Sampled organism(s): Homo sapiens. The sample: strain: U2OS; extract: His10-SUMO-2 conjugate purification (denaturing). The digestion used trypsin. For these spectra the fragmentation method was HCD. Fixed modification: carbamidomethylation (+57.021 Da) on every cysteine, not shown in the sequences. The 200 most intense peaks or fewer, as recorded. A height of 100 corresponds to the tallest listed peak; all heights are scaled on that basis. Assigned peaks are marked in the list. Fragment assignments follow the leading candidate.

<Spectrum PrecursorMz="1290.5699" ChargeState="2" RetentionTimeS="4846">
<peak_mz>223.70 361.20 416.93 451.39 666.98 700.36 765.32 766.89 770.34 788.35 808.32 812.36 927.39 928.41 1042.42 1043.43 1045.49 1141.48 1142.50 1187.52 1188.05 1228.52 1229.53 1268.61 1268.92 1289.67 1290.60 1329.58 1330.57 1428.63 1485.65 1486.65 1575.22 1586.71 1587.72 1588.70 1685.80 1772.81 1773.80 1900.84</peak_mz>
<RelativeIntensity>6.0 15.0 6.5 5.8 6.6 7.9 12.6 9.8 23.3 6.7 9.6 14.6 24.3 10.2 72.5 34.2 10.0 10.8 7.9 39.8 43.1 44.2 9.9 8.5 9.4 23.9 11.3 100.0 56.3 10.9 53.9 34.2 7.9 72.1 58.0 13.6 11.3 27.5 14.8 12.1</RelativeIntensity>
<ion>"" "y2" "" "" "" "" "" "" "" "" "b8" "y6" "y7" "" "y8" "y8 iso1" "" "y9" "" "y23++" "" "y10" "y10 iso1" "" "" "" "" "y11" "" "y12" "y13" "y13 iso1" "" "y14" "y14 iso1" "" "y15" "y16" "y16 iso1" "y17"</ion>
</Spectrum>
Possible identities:
- [Carbamyl]-YGSGSGQQSVTGVTSVDDSNSYWR [near certain]
Modified residues: carbamylation on the N-terminus
Molecular formula: C107H158N32O43
Protein match: Stromal cell-derived factor 2 (SDF2, Q99470)
Protein positions: 48-71
Taxon: Homo sapiens